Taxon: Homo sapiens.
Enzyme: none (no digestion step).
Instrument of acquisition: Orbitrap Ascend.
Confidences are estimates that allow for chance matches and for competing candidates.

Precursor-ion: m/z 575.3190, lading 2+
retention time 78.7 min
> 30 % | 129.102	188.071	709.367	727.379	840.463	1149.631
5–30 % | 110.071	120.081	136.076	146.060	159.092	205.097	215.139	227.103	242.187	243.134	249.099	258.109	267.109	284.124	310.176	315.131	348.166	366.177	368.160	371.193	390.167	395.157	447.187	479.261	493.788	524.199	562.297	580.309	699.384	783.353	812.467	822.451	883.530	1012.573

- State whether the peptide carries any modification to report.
  Negative.

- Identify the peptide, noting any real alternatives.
  * HEVLTFIKY (confidence 99%)

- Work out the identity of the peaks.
  110.071 (imm H); 120.081 (imm F); 136.076 (imm Y); 249.099 (b2-H2O); 267.109 (b2); 310.176 (y2); 348.166 (b3-H2O); 366.177 (b3); 479.261 (b4); 562.297 (b5-H2O); 580.309 (b5); 699.384 (a6); 709.367 (b6-H2O); 727.379 (b6); 812.467 (a7); 822.451 (b7-H2O); 840.463 (b7); 883.530 (y7); 1012.573 (y8); 1149.631 (precursor)

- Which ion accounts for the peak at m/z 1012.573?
  m/z 1012.573 represents y8, namely the last 8 residues (EVLTFIKY), charge 1+.

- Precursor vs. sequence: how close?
  The m/z calculates to 575.3188, so the error is +0.4 ppm.

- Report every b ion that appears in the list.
  b2, b3, b4, b5, b6 and b7.